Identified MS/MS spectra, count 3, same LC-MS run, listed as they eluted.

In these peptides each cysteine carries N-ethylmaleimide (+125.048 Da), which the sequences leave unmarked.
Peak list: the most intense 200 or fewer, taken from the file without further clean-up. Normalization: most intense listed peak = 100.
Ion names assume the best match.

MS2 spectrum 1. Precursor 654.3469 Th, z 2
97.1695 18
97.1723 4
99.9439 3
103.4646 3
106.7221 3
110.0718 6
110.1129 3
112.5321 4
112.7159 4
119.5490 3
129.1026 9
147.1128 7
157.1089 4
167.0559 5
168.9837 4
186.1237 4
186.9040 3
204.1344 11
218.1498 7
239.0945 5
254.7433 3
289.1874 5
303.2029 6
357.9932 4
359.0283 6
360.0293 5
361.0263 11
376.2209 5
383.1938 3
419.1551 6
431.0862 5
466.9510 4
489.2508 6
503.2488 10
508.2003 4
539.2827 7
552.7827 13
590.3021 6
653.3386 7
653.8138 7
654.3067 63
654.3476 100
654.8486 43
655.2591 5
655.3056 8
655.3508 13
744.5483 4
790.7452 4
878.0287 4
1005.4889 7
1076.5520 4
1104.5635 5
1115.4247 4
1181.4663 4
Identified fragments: immonium H at 110.0718; y1-H2O at 129.1026; y1 at 147.1128; y2-H2O at 186.1237; y2 at 204.1344; y3 at 303.2029; b8++ at 503.2488; b9++ at 552.7827; p++ at 654.3476; p++ 13C at 654.8486; p++ 13C2 at 655.3508; b8 at 1005.4889; b9 at 1104.5635
Proposed peptide: RKEHGSFYVGK
Match confidence: very likely, 90%
Not ruled out: none

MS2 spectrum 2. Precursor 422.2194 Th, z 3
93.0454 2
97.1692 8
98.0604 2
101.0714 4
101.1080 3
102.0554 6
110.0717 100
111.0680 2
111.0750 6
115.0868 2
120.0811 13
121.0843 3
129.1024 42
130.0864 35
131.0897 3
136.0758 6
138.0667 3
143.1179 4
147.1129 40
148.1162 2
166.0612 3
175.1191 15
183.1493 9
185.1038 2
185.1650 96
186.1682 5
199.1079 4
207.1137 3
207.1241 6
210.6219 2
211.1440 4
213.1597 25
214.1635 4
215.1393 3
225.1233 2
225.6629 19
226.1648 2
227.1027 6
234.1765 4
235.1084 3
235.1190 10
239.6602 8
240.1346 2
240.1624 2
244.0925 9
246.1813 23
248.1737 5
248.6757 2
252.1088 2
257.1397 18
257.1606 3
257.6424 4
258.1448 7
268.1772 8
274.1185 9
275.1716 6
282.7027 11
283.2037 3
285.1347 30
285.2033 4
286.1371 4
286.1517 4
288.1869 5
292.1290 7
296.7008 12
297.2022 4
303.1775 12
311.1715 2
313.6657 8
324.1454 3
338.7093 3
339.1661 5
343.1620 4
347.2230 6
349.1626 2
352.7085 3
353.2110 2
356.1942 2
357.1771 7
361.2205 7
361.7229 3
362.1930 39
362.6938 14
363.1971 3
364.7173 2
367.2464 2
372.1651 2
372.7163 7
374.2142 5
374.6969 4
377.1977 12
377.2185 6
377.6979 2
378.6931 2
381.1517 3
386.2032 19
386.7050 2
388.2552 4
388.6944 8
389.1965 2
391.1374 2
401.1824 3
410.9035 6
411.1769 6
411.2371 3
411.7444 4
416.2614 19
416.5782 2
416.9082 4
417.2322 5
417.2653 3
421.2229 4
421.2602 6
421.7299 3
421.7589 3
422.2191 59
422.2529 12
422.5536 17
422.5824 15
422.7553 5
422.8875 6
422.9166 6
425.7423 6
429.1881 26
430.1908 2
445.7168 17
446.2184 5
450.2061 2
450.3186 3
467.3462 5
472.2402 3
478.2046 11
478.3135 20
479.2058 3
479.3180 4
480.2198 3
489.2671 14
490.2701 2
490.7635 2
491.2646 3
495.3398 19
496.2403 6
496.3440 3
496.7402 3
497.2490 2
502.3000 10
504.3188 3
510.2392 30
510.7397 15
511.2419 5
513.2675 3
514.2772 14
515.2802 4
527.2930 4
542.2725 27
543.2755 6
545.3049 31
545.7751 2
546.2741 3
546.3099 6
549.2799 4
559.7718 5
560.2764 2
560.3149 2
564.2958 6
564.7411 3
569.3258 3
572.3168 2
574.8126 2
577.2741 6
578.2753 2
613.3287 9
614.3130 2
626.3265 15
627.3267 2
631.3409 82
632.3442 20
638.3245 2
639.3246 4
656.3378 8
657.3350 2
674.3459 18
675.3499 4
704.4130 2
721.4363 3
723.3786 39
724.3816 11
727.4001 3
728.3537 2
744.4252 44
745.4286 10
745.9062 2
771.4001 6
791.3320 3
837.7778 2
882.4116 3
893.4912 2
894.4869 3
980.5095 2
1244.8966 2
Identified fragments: immonium K at 101.1080; immonium E at 102.0554; immonium H at 110.0717; immonium H 13C at 111.0750; immonium F at 120.0811; immonium F 13C at 121.0843; y1-H2O at 129.1024; y1-NH3 at 130.0864; y1-NH3 13C at 131.0897; y1 at 147.1129; y1 13C at 148.1162; internal SGI-H2O at 240.1346; y2 at 246.1813; a2 at 257.1397; internal SGI at 258.1448; internal FSG-H2O at 274.1185; b2 at 285.1347; b2 13C at 286.1371; internal FSG at 292.1290; y5++ at 313.6657; internal NEV at 343.1620; internal PHN at 349.1626; y6++ at 362.1930; y6++ 13C at 362.6938; y6++ 13C2 at 363.1971; b3 at 372.1651; internal HNE at 381.1517; b7++ at 388.6944; b7++ 13C at 389.1965; b4-H2O at 411.1769; p+++ at 422.2191; p+++ 13C at 422.5536; p+++ 13C2 at 422.8875; b4 at 429.1881; b4 13C at 430.1908; b8++ at 445.7168; b8++ 13C at 446.2184; y4-NH3 at 472.2402; internal PHNE at 478.2046; internal PHNE 13C at 479.2058; internal HNEV at 480.2198; y4 at 489.2671; y4 13C at 490.2701; y9++ at 490.7635; b9++ at 510.2392; b9++ 13C at 510.7397; b9++ 13C2 at 511.2419; a5 at 514.2772; a5 13C at 515.2802; b5 at 542.2725; b5 13C at 543.2755; b10++ at 559.7718; b10++ 13C at 560.2764; y10++ at 564.2958; internal PHNEV at 577.2741; internal PHNEV 13C at 578.2753; y5 at 626.3265; y5 13C at 627.3267; b6 at 639.3246; y6 at 723.3786; y6 13C at 724.3816; y8 at 893.4912; y9 at 980.5095
Proposed peptide: HFSGIPHNEVK
Match confidence: near certain, 99%
Not ruled out: none
Likely interfering peptide: KRPLPEELQR/3 at m/z 422.58, with y1 at 175.1191; b2 at 285.2033; y2 at 303.1775; y3 at 416.2614; b4 at 495.3398; y4 at 545.3049; y5 at 674.3459; b6 at 721.4363; y6 at 771.4001

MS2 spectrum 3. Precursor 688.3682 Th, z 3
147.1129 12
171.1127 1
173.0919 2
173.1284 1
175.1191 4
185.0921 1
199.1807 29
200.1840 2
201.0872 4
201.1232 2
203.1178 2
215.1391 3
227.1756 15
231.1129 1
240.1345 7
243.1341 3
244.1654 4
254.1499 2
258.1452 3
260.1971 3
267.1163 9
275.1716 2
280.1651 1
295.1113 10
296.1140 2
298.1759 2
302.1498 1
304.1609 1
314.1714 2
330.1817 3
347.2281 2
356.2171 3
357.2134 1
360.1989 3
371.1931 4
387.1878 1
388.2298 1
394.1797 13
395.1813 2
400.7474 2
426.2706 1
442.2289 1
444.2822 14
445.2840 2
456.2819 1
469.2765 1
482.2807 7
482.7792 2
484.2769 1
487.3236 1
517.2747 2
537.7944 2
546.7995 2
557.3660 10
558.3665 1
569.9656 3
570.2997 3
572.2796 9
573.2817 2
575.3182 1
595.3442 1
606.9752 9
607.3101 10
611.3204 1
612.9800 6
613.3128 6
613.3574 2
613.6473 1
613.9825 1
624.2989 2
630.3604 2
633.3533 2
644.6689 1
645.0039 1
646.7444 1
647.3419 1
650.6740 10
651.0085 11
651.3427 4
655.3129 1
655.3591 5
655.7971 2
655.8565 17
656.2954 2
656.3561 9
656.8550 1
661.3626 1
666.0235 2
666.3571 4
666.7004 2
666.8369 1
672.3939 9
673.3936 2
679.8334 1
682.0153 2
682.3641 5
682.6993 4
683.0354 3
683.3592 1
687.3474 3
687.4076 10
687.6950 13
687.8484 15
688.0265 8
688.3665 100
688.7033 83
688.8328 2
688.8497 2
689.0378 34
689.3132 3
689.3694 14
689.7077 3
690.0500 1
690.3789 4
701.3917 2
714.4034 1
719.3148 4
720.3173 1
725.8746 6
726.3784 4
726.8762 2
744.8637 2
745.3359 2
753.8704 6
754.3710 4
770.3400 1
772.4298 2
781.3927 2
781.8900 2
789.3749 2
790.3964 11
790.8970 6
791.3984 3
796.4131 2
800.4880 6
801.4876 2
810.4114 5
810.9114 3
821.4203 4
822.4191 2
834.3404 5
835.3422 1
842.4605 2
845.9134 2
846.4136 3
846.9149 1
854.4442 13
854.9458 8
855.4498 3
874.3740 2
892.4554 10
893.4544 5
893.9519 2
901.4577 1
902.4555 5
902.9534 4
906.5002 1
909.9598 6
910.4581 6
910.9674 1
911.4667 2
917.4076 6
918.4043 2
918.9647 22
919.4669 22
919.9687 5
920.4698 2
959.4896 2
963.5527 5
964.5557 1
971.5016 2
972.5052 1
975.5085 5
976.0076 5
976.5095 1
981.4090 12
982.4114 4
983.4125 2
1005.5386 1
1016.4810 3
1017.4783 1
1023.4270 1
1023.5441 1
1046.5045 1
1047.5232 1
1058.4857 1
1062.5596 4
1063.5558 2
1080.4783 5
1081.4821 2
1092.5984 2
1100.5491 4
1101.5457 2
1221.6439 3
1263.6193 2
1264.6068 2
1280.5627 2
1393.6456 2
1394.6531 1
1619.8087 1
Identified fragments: y1 at 147.1129; internal SI-CO at 173.1284; internal PS at 185.0921; a2 at 199.1807; a2 13C at 200.1840; internal SI at 201.1232; internal LE-CO at 215.1391; b2 at 227.1756; internal EK-H2O at 240.1345; internal LE at 243.1341; internal EK at 258.1452; y2 at 260.1971; b5-H2O++ at 298.1759; y3 at 347.2281; b3 at 356.2171; internal KDI at 357.2134; internal EKE at 387.1878; y7++ at 400.7474; y4-H2O at 426.2706; y4 at 444.2822; y4 13C at 445.2840; y8++ at 482.2807; y8++ 13C at 482.7792; y9-H2O++ at 537.7944; y9++ at 546.7995; y5 at 557.3660; y5 13C at 558.3665; y14+++ at 569.9656; y14+++ 13C at 570.2997; b5-H2O at 595.3442; y10++ at 611.3204; y15+++ at 612.9800; y15+++ 13C at 613.3128; b5 at 613.3574; y15+++ 13C2 at 613.6473; y15+++ 13C3 at 613.9825; y16+++ at 650.6740; y16+++ 13C at 651.0085; y16+++ 13C2 at 651.3427; y11-NH3++ at 666.8369; y6 at 672.3939; y6 13C at 673.3936; p-H2O+++ at 682.3641; p-H2O+++ 13C at 682.6993; p-H2O+++ 13C2 at 683.0354; p+++ at 688.3665; p+++ 13C at 688.7033; p+++ 13C2 at 689.0378; p+++ 13C3 at 689.3694; b6 at 714.4034; y12++ at 725.8746; y12++ 13C at 726.3784; y12++ 13C2 at 726.8762; b12-H2O++ at 744.8637; b12++ at 753.8704; b12++ 13C at 754.3710; y13-H2O++ at 781.3927; y13-H2O++ 13C at 781.8900; y13++ at 790.3964; y13++ 13C at 790.8970; y13++ 13C2 at 791.3984; y7 at 800.4880; y7 13C at 801.4876; b13++ at 810.4114; b13++ 13C at 810.9114; b7 at 842.4605; y14++ at 854.4442; y14++ 13C at 854.9458; y14++ 13C2 at 855.4498; b15++ at 902.4555; b15++ 13C at 902.9534; y15-H2O++ at 909.9598; y15-H2O++ 13C at 910.4581; y15-H2O++ 13C2 at 910.9674; y15-H2O++ 13C3 at 911.4667; y15++ at 918.9647; y15++ 13C at 919.4669; y15++ 13C2 at 919.9687; y15++ 13C3 at 920.4698; y8 at 963.5527; y8 13C at 964.5557; b8 at 971.5016; b8 13C at 972.5052; y16++ at 975.5085; y16++ 13C at 976.0076; y16++ 13C2 at 976.5095; y9 at 1092.5984; b9 at 1100.5491; b9 13C at 1101.5457; y10 at 1221.6439; b10 at 1263.6193; b13 at 1619.8087
Proposed peptide: LLEKETQEEYKDIPSIK
Match confidence: near certain, 99%
Not ruled out: none
Likely interfering peptide: AEIGIAMGSGTAVAK/2 at m/z 688.37, with b2 at 201.0872; b3 at 314.1714; b4 at 371.1931; b5 at 484.2769; y7 at 633.3533; y8 at 690.3789; y9 at 821.4203; y10 at 892.4554; y11 at 1005.5386; y12 at 1062.5596

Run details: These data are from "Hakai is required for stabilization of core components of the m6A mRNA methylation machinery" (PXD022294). Source organism: Drosophila melanogaster. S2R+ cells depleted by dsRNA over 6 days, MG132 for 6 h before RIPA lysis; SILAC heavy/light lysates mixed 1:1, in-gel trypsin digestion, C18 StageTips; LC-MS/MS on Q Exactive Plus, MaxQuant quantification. Protein digestion was performed with trypsin. Recorded with HCD fragmentation (instrument: Q Exactive Plus).